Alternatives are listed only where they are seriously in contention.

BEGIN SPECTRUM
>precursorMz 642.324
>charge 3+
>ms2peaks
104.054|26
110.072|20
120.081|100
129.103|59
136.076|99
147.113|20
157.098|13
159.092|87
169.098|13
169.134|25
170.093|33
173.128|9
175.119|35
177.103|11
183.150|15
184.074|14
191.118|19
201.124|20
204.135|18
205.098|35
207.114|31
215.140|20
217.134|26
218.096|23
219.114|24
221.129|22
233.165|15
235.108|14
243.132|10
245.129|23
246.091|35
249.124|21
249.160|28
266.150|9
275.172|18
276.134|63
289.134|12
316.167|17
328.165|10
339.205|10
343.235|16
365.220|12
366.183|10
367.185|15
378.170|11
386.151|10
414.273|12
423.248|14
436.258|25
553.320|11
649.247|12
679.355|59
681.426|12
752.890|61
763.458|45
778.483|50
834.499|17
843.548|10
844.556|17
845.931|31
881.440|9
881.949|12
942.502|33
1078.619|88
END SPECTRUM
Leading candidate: YAWFGAMRPETIGNVGR
Posterior probability: 90%
Close rivals: none
Chemical formula: C87H129N25O23S; Monoisotopic mass: 1923.9414 Da; Intensity explained: 39%; Bond coverage: 6 of 16; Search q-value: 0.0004; Organism: Neurospora crassa
Assignments: 104.054 (imm(M)) | 120.081 (imm(F)) | 136.076 (imm(Y)) | 159.092 (imm(W)) | 175.119 (y1) | 207.114 (a2) | 235.108 (b2) | 276.134 (internal FGA) | 328.165 (internal GNVG) | 679.355 (y13²⁺) | 752.890 (y14²⁺) | 845.931 (y15²⁺) | 881.440 (y16²⁺) | 881.949 (y16²⁺ isotope) | 942.502 (y9)

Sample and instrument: The origin of the sample is Neurospora crassa. Conditions of this sample: strain: FGSC 2489; genotype: wild type; medium: Vogel's salts, pre-grown on 2% sucrose; treatment: cellobiose; dose: 0.5%; time: 2 minute. Cleavage enzyme: trypsin. The spectra were recorded on Q Exactive.